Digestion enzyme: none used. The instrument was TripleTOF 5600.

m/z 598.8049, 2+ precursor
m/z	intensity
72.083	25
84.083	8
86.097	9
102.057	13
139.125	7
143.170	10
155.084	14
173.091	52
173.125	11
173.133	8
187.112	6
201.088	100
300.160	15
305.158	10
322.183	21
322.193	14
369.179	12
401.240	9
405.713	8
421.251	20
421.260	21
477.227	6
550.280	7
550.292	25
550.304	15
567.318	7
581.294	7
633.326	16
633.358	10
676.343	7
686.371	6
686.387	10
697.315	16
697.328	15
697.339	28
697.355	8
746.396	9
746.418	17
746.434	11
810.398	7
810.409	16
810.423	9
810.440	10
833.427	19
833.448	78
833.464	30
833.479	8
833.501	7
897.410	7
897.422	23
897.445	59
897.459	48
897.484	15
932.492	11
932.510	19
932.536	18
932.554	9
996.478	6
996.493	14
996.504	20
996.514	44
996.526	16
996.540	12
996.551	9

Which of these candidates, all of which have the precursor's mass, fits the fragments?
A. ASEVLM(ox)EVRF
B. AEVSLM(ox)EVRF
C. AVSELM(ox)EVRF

Answer: B (AEVSLM(ox)EVRF).

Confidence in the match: 0.99
Marked peaks: 322.18 [y2] | 421.26 [y3] | 550.30 [y4] | 697.34 [y5] | 810.42 [y6] | 405.71 [y6++] | 897.45 [y7] | 996.51 [y8] | 201.09 [b2] | 300.16 [b3] | 305.16 [y2-NH3] | 369.18 [b4-H2O] | 173.09 [a2] | 72.08 [immonium V] | 86.10 [immonium L/I] | 102.06 [immonium E]